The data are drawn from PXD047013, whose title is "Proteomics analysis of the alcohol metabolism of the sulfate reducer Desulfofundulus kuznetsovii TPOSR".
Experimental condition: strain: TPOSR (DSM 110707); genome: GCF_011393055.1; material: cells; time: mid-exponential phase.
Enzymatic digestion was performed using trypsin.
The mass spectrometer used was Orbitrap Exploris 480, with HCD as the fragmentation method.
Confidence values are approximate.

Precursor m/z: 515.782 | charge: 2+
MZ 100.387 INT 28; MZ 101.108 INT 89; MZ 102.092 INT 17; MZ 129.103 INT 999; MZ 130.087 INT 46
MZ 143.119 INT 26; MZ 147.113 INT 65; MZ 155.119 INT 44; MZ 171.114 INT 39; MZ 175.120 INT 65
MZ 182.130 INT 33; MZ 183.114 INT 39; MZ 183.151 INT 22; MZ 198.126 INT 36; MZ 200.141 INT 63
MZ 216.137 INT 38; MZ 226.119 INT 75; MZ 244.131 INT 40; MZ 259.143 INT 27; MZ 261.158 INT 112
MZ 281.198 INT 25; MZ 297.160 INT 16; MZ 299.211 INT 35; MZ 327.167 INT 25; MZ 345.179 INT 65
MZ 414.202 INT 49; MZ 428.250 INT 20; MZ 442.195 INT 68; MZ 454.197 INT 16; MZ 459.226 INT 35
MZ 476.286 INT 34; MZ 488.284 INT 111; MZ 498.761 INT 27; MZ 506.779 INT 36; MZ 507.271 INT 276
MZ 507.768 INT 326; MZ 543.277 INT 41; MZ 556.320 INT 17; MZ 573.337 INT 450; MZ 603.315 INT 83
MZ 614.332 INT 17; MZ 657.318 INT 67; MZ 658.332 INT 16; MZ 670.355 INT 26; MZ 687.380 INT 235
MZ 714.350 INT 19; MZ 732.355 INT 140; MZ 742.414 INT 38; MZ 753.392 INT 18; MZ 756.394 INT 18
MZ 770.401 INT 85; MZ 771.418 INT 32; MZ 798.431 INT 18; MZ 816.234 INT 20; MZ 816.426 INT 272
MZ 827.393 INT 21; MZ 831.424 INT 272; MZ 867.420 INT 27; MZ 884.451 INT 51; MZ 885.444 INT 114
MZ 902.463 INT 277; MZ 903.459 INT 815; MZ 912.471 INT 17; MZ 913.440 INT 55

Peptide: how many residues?
Peptide length = 10 residues.

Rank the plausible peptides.
KAVEDGGLNK
Probability correct: 99%

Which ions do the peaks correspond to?
y1-H2O = 129.103; precursor-NH3^2+ M+1 = 507.768; y9 = 902.463; precursor-NH3^2+ = 507.271; y8 = 831.424; y7 = 732.355; y9-NH3 = 885.444; y2 = 261.158; y5 = 488.284; a1 = 101.108; b8 = 770.401; y6 = 603.315; b7 = 657.318; y1 = 147.113; b2 = 200.141; b9 = 884.451; y1-NH3 = 130.087; b5 = 543.277; y2-NH3 = 244.131; b2-NH3 = 183.114; a8 = 742.414; precursor-H2O^2+ = 506.779; b3 = 299.211; b2-H2O = 182.130; b9-NH3 = 867.420; b3-H2O = 281.198; b4 = 428.250; y7-H2O = 714.350; b8-NH3 = 753.392

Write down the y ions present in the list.
y1, y2, y5, y6, y7, y8 and y9.

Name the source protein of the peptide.
4Fe-4S dicluster domain-containing protein (GFC01_12465, A0A6N7ISM0, Desulfofundulus thermobenzoicus), residues 80 to 89.

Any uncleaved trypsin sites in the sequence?
Yes, 1; the enzyme did not cut after K1.

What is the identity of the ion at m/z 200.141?
That peak, m/z 200.141, is b2: the first 2 residues (KA), charge 1+.